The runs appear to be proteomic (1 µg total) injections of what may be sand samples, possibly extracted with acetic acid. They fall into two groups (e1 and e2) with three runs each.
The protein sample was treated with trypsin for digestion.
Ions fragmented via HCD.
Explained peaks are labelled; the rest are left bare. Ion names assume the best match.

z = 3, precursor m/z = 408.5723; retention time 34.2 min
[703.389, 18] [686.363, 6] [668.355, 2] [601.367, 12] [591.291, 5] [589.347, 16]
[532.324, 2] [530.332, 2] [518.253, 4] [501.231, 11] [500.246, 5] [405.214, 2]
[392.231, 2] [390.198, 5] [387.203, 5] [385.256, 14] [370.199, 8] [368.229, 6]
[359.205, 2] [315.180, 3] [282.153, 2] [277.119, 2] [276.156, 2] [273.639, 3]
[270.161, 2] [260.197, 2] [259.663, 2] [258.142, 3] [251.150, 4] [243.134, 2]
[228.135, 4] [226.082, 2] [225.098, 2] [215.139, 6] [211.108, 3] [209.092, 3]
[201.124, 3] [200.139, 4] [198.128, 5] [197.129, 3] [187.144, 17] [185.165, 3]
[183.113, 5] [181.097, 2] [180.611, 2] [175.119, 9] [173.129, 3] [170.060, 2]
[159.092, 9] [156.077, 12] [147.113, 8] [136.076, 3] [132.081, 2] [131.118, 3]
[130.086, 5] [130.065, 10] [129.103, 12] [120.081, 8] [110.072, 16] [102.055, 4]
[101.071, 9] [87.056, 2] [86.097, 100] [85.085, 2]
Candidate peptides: no peptide assigned
Measured neutral mass: 1222.695 Da